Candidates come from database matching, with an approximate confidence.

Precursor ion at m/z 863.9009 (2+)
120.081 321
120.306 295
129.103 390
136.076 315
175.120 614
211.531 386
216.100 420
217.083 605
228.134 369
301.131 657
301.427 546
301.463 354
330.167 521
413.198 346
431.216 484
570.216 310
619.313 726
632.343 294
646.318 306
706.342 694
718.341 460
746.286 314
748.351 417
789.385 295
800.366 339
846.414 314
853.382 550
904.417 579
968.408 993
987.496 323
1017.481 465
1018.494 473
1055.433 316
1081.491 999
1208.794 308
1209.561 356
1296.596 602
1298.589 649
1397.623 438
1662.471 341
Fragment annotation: 175.120 -> y1; 619.313 -> y6; 706.342 -> y7; 853.382 -> y8; 968.408 -> y9; 1081.491 -> y10; 1209.561 -> y11; 1296.596 -> y12; 1397.623 -> y13; 217.083 -> b2; 330.167 -> b3; 431.216 -> b4; 789.385 -> y8-CH4SO; 904.417 -> y9-CH4SO; 413.198 -> b4-H2O; 216.100 -> int(SQ)
Top hit: TDITSQLDM(ox)SGSNSVR
Posterior probability: 99%
Other contenders: n/a
Formula: C67H115N21O30S
Monoisotopic mass: 1725.7839 Da
Error: +1.9 ppm
Cleavages seen: 10 of 15
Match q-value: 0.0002
Source protein: Si:dkey-256h2.1 (si:dkey-256h2.1, F1Q727)
Protein's organism: Danio rerio
Observed mass: 1725.787 Da
Order taken from the database: T1-D2, G11-V15

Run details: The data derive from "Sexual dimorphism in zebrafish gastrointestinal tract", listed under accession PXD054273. The analysed material came from Danio rerio. Recorded for this sample: material: gastrointestinal tract. Digested with trypsin. Instrument: Q Exactive HF; fragmentation: HCD.